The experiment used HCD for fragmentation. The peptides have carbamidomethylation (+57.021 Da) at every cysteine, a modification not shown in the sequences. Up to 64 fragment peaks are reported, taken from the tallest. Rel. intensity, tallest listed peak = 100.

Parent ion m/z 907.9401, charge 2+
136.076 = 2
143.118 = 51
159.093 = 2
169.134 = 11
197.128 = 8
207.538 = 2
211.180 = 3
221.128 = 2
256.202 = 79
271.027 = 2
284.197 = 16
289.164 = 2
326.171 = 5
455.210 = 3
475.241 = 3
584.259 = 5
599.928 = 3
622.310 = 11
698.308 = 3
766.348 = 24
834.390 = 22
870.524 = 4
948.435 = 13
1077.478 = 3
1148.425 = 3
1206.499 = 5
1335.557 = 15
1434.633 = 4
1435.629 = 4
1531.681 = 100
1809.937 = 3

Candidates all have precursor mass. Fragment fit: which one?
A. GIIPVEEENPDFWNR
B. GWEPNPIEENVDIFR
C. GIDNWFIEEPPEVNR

A

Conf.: secure
Marked peaks:
143.12	a2
159.09	imm. W
169.13	internal PV-CO
197.13	internal PV
256.20	a3
284.20	b3
289.16	y2
326.17	internal PVE
455.21	internal PVEE
475.24	y3
584.26	internal PVEEE
622.31	y4
766.35	y12++
834.39	y6
948.44	y7
1077.48	y8
1335.56	y10
1434.63	y11
1435.63	y11 isotope
1531.68	y12